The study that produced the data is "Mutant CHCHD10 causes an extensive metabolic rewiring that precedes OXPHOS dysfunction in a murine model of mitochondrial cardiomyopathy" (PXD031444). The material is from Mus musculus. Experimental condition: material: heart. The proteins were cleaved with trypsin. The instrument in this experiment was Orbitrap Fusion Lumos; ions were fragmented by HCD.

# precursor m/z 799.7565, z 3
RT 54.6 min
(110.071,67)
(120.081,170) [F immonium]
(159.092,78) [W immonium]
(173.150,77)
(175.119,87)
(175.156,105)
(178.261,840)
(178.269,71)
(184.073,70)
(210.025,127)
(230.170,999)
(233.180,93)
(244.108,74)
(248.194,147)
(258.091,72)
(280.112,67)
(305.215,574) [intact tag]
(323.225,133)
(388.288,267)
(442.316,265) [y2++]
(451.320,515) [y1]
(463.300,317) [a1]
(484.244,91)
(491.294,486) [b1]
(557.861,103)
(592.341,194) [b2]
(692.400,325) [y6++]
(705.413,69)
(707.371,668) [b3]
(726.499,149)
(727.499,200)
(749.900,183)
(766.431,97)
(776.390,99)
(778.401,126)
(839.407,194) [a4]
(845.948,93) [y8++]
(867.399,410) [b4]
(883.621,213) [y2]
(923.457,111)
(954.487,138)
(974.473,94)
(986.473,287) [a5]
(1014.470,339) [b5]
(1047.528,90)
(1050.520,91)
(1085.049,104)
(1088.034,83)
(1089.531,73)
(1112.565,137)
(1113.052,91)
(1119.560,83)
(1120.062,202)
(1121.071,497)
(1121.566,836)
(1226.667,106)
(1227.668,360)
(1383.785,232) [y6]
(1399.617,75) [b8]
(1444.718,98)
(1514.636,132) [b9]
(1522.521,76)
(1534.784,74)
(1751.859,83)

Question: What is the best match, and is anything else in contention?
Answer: [TMTpro]-WTDC[Carbamidomethyl]FPC[Carbamidomethyl]QDK[TMTpro]K[TMTpro]
Assignment confidence: confident, 99%

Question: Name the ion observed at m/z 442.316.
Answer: m/z 442.316 is labelled y2++, which refers to the last 2 residues (KK), charge 2+.